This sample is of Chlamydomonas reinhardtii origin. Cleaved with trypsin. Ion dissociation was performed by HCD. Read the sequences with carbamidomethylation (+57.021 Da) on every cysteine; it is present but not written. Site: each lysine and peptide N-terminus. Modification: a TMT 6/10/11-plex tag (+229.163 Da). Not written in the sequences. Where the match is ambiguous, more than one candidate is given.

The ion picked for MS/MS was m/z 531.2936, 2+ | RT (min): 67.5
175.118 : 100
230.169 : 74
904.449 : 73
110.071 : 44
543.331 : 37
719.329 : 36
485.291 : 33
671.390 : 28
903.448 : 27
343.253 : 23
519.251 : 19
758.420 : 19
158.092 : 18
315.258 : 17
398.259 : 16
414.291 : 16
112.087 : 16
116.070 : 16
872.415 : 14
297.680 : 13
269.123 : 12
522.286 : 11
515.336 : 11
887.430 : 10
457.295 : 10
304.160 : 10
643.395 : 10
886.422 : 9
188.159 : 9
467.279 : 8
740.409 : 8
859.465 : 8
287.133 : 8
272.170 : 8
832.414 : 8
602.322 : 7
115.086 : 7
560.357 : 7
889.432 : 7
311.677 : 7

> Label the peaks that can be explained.
112.087 is imm(R-NH3), 158.092 is y1-NH3, 175.118 is y1, 230.169 is intact tag, 287.133 is y2-NH3, 304.160 is y2, 315.258 is a1, 343.253 is b1, 414.291 is b2, 515.336 is a3, 519.251 is y4, 522.286 is precursor-H2O^2, 543.331 is b3, 643.395 is a4, 671.390 is b4, 719.329 is y6, 740.409 is b5-H2O, 758.420 is b5

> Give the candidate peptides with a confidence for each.
IAEQSER (confidence 99%)